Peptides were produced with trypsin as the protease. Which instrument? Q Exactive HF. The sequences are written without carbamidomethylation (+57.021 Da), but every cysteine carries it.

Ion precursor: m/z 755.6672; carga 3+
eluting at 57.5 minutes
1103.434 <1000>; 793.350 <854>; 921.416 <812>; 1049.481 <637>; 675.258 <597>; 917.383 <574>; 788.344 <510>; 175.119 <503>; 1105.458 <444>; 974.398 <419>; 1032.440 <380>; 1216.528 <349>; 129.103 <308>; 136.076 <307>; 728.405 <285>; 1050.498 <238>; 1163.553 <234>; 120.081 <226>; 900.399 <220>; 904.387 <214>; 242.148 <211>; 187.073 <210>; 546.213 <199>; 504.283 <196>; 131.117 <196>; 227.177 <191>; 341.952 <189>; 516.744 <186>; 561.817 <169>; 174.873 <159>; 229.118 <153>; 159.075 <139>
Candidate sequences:
1. RNCDELEGELQQCEDTIR | high
Elemental formula: C88H145N29O37S2
Calculated mass: 2263.9798 Da
Error: +0.0 ppm
Neutral mass: 2263.980 Da
Ions assigned: y1 at 175.119, int. EG at 187.073, y4 at 504.283, b4 at 546.213, b5 at 675.258, b6 at 788.344, y6 at 793.350, y7-NH3 at 904.387, b7 at 917.383, y7 at 921.416, b8 at 974.398, y8-NH3 at 1032.440, y8 at 1049.481, b9 at 1103.434, b10 at 1216.528